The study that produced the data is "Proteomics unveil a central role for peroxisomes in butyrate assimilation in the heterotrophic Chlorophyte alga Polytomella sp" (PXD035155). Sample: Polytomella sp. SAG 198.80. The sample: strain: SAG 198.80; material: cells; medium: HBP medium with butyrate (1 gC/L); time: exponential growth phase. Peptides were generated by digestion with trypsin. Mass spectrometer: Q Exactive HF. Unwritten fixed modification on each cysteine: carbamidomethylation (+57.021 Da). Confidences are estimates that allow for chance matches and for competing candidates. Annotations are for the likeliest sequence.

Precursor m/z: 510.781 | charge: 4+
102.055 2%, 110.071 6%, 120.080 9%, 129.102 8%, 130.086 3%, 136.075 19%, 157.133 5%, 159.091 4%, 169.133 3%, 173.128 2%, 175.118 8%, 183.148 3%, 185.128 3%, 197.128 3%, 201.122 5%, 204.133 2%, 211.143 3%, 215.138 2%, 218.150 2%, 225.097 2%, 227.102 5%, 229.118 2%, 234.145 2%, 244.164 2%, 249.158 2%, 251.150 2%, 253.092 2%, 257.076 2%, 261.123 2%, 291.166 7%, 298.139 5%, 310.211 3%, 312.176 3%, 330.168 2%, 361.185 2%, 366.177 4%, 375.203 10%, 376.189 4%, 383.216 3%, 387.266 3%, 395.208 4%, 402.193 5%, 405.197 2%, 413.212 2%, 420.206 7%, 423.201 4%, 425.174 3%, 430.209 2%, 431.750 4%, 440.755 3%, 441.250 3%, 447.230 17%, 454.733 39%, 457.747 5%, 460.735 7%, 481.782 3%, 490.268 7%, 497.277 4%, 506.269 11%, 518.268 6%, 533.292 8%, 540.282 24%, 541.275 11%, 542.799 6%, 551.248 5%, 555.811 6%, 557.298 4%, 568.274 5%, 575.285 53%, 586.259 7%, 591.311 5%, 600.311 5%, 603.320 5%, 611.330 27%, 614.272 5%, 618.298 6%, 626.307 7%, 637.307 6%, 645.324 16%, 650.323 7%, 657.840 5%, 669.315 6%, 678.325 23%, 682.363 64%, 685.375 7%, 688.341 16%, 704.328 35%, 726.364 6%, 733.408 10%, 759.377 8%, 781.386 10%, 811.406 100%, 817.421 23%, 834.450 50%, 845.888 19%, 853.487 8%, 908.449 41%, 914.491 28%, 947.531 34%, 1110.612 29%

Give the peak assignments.
175.118 → y(1) +R
376.189 → y(3) +NS
447.230 → y(4) +A
518.268 → y(5) +A
575.285 → y(6) +G
704.328 → y(7) +E
817.421 → y(8) +L
914.491 → b(8)
457.747 → b(8)²⁺
506.269 → b(9)²⁺ +P
1110.612 → b(10) +V
555.811 → b(10)²⁺
733.408 → b(13)²⁺ +LLE
430.209 → y(4)-NH3
211.143 → b(2)-NH3
497.277 → b(9)-H2O²⁺
310.211 → int. PVL
441.250 → int. MPVL
102.055 → imm(E)
110.071 → imm(H)
120.080 → imm(F)

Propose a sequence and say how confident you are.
{"VKHFATVMPVLLEGAANSR": 0.99}

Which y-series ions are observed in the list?
y1, y3, y4, y5, y6, y7 and y8.

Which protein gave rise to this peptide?
TOG domain-containing protein (PPAR00522_LOCUS16125, A0A7S0VCH6, Polytomella parva), residues 926 to 944.